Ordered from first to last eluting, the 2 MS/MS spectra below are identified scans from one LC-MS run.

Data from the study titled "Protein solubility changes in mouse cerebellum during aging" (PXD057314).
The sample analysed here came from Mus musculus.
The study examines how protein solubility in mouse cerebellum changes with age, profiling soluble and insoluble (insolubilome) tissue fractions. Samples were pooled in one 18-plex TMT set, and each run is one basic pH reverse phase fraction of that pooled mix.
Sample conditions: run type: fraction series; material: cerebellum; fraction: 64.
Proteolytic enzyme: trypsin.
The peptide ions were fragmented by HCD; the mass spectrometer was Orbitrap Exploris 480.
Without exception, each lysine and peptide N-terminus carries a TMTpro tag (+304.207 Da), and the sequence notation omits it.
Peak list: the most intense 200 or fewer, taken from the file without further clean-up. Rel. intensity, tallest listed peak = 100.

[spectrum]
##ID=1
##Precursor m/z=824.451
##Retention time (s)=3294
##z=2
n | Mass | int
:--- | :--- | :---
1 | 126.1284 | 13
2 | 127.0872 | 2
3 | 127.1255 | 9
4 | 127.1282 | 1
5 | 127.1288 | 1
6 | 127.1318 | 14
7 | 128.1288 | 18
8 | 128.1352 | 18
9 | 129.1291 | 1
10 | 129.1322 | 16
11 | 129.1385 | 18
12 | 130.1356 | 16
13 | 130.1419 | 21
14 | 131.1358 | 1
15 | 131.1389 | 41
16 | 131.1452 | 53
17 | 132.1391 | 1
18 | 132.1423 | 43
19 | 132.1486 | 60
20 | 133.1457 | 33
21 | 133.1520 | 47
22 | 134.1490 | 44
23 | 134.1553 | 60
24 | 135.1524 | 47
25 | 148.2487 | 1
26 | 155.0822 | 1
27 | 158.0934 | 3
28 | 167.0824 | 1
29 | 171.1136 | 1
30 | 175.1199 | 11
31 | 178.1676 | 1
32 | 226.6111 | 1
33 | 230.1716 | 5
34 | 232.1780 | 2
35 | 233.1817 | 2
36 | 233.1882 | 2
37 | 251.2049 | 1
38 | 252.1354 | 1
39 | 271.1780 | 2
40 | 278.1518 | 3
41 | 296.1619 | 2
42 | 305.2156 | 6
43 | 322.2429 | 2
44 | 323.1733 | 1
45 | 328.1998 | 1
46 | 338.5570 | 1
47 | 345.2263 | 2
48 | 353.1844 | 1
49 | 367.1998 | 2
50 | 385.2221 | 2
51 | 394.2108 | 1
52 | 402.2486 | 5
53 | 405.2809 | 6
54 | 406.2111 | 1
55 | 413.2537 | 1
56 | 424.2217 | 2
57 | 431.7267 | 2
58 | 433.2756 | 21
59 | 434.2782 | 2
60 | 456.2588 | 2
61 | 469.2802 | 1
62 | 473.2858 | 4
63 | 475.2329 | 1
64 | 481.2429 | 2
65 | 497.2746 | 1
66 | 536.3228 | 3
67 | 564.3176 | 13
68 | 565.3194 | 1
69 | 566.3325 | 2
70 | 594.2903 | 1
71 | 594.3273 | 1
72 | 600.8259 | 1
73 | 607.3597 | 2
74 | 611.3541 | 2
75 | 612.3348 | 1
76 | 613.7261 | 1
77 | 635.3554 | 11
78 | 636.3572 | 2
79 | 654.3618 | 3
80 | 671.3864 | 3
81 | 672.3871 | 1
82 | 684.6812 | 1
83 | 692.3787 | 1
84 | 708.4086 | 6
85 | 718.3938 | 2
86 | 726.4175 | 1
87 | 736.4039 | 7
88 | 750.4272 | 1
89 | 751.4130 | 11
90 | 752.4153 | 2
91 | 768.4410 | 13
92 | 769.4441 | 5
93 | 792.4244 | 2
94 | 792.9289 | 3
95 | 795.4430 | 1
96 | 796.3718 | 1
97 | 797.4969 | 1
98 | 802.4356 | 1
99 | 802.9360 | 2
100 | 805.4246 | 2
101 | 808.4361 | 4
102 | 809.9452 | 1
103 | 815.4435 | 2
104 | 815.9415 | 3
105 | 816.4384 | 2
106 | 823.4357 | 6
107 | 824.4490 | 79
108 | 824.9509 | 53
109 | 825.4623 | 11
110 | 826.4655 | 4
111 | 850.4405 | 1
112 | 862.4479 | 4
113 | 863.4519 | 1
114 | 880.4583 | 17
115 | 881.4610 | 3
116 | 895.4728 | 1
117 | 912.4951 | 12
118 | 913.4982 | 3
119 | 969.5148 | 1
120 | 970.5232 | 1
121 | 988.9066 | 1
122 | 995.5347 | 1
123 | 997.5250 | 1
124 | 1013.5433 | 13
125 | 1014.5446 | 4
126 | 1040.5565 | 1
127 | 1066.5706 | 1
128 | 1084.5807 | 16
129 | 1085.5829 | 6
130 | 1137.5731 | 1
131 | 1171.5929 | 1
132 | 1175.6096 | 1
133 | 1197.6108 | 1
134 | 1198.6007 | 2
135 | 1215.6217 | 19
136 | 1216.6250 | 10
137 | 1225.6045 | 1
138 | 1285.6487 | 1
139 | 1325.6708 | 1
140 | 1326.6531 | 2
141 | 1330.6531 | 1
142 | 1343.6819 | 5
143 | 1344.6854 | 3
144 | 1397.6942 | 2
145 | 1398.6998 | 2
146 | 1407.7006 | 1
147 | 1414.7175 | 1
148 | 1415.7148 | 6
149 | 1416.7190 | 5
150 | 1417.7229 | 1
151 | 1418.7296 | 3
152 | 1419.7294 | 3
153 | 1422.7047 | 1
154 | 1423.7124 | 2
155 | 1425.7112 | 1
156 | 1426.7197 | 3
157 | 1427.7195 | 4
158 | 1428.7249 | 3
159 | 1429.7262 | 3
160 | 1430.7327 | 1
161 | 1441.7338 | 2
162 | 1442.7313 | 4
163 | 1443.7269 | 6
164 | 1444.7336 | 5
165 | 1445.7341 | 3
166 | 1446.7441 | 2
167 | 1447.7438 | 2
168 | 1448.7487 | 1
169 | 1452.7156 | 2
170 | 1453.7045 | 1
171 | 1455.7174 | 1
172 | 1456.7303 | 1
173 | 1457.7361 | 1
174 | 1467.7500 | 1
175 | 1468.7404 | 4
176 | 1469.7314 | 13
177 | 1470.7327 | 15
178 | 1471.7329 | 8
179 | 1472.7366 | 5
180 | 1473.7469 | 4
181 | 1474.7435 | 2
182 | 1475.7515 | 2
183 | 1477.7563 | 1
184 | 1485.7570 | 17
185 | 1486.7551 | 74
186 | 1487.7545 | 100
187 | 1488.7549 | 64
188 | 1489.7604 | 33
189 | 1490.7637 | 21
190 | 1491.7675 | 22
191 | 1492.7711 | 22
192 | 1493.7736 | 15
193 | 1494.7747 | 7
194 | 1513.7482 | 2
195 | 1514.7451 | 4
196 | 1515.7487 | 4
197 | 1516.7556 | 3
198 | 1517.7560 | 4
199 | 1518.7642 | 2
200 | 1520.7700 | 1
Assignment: QMATSGPPTAGGLR (confidence 99%)
Elemental formula: C63[13C]7H119N19[15N]2O22S
Calculated monoisotopic mass: 1646.8735 Da
Measured neutral mass: 1646.887 Da
Identified fragments: {"126.1284": "reporter ion", "127.1255": "reporter ion", "127.1282": "reporter ion", "127.1288": "reporter ion", "127.1318": "reporter ion", "128.1288": "reporter ion", "128.1352": "reporter ion", "129.1291": "reporter ion", "129.1322": "reporter ion", "129.1385": "reporter ion", "130.1356": "reporter ion", "130.1419": "reporter ion", "131.1358": "reporter ion", "131.1389": "reporter ion", "131.1452": "reporter ion", "132.1391": "reporter ion", "132.1423": "reporter ion", "132.1486": "reporter ion", "133.1457": "reporter ion", "133.1520": "reporter ion", "134.1490": "reporter ion", "134.1553": "reporter ion", "135.1524": "reporter ion", "158.0934": "y1-NH3", "175.1199": "y1", "252.1354": "internal GPP", "271.1780": "y2-NH3", "278.1518": "internal PPT-H2O", "296.1619": "internal PPT", "305.2156": "cleaved tag", "328.1998": "y3-NH3", "345.2263": "y3", "353.1844": "internal GPPT", "367.1998": "internal PPTA", "385.2221": "y4-NH3", "402.2486": "y4", "405.2809": "a1", "424.2217": "internal PPTAG", "433.2756": "b1", "434.2782": "b1 isotope", "456.2588": "y5-NH3", "473.2858": "y5", "481.2429": "internal PPTAGG", "497.2746": "internal PTAGGL", "536.3228": "a2", "564.3176": "b2", "565.3194": "b2 isotope", "607.3597": "a3", "635.3554": "b3", "636.3572": "b3 isotope", "654.3618": "y7-NH3", "671.3864": "y7", "672.3871": "y7 isotope", "708.4086": "a4", "718.3938": "b4-H2O", "736.4039": "b4", "750.4272": "y8-H2O", "751.4130": "y8-NH3", "752.4153": "y8-NH3 isotope", "768.4410": "y8", "769.4441": "y8 isotope", "805.4246": "b5-H2O", "808.4361": "y9-NH3", "815.4435": "prec-H2O(2+)", "815.9415": "prec-NH3(2+)", "816.4384": "prec-NH3(2+) isotope", "824.4490": "prec(2+)", "824.9509": "prec(2+) isotope", "862.4479": "b6-H2O", "863.4519": "b6-H2O isotope", "880.4583": "b6", "881.4610": "b6 isotope", "895.4728": "y10-NH3", "912.4951": "y10", "913.4982": "y10 isotope", "995.5347": "y11-H2O", "1013.5433": "y11", "1014.5446": "y11 isotope", "1066.5706": "y12-H2O", "1084.5807": "y12", "1085.5829": "y12 isotope", "1175.6096": "b9", "1197.6108": "y13-H2O", "1198.6007": "y13-NH3", "1215.6217": "y13", "1216.6250": "y13 isotope"}

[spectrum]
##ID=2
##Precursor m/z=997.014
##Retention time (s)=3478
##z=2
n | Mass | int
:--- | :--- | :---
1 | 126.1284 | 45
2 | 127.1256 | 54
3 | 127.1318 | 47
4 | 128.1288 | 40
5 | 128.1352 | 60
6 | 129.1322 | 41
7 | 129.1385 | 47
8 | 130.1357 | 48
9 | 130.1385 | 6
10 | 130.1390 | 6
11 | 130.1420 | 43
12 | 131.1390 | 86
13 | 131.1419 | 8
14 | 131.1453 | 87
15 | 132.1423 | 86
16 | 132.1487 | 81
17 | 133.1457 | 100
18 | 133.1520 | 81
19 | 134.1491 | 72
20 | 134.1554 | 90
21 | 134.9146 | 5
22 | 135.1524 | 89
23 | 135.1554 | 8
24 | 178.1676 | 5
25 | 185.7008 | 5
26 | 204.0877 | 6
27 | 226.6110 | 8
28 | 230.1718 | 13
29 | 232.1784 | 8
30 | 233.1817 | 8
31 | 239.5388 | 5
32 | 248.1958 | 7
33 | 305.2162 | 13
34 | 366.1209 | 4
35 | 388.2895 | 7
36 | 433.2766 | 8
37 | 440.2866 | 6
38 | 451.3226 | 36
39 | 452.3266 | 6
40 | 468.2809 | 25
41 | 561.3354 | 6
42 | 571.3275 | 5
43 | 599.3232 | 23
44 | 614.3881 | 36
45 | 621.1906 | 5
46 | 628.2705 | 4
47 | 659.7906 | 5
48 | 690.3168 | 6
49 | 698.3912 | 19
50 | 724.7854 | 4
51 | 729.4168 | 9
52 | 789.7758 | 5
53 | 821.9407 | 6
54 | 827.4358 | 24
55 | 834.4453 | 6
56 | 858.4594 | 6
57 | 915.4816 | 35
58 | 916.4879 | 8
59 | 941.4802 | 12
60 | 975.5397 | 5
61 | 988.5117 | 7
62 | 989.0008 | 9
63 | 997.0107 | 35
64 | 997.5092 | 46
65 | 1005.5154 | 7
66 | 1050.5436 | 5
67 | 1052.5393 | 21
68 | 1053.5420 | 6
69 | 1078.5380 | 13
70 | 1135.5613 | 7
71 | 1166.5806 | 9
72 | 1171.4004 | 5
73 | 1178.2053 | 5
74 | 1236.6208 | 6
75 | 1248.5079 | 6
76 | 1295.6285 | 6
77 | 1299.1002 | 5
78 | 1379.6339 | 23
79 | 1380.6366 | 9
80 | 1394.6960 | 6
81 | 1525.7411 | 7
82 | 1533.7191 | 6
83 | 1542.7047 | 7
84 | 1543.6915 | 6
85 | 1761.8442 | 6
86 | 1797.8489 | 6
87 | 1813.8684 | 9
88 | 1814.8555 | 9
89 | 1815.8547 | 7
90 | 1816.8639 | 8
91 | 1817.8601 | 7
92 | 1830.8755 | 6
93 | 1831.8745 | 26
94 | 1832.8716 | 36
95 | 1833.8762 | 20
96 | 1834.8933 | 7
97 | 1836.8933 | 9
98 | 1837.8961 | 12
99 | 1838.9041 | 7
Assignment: YMVENHGEDYK (confidence 99%)
Elemental formula: C76[13C]14H135N17[15N]4O27S
Calculated monoisotopic mass: 1991.9908 Da
Measured neutral mass: 1992.013 Da
Identified fragments: {"126.1284": "reporter ion", "127.1256": "reporter ion", "127.1318": "reporter ion", "128.1288": "reporter ion", "128.1352": "reporter ion", "129.1322": "reporter ion", "129.1385": "reporter ion", "130.1357": "reporter ion", "130.1385": "reporter ion", "130.1390": "reporter ion", "130.1420": "reporter ion", "131.1390": "reporter ion", "131.1419": "reporter ion", "131.1453": "reporter ion", "132.1423": "reporter ion", "132.1487": "reporter ion", "133.1457": "reporter ion", "133.1520": "reporter ion", "134.1491": "reporter ion", "134.1554": "reporter ion", "135.1524": "reporter ion", "135.1554": "reporter ion", "305.2162": "cleaved tag", "440.2866": "a1", "451.3226": "y1", "452.3266": "y1 isotope", "468.2809": "b1", "571.3275": "a2", "599.3232": "b2", "614.3881": "y2", "690.3168": "b9(2+)", "698.3912": "b3", "729.4168": "y3", "827.4358": "b4", "858.4594": "y4", "915.4816": "y5", "916.4879": "y5 isotope", "941.4802": "b5", "997.0107": "prec(2+)", "997.5092": "prec(2+) isotope", "1050.5436": "a6", "1052.5393": "y6", "1053.5420": "y6 isotope", "1078.5380": "b6", "1135.5613": "b7", "1166.5806": "y7", "1295.6285": "y8", "1379.6339": "b9", "1380.6366": "b9 isotope", "1394.6960": "y9", "1525.7411": "y10", "1542.7047": "b10"}